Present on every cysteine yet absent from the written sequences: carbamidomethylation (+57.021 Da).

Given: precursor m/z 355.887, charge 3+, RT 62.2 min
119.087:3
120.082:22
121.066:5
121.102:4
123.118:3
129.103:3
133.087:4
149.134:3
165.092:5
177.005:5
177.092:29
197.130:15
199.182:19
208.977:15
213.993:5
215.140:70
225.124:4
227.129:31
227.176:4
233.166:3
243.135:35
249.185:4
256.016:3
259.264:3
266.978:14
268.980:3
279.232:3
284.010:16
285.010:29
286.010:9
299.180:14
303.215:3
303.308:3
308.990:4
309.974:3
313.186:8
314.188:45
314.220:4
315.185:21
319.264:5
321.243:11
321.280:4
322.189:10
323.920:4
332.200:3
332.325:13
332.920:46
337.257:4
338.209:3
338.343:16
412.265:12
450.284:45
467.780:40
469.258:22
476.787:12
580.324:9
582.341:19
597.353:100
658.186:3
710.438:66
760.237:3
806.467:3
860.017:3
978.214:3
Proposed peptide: IELLFFRK 99%
Chemical formula: C53H84N12O11; Intensity explained: 49%; Source protein: Photoreceptor-specific nuclear receptor (NR2E3, Q9Y5X4); Organism: Homo sapiens; Order not fixed by the main ion series: R7-K8
Fragment annotation:
597.353: y4
215.140: a2
710.438: y5
450.284: y3
467.780: y7-H2O 2+
243.135: b2
120.082: imm(F)
199.182: internal LL-CO
299.180: y4 2+
412.265: y6 2+
476.787: y7 2+
580.324: y4-NH3
225.124: b2-H2O
227.176: internal LL
129.103: y1-H2O
303.215: y2
338.209: b3-H2O

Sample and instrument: Sample: Homo sapiens. Protease used: trypsin. Fragmented using HCD.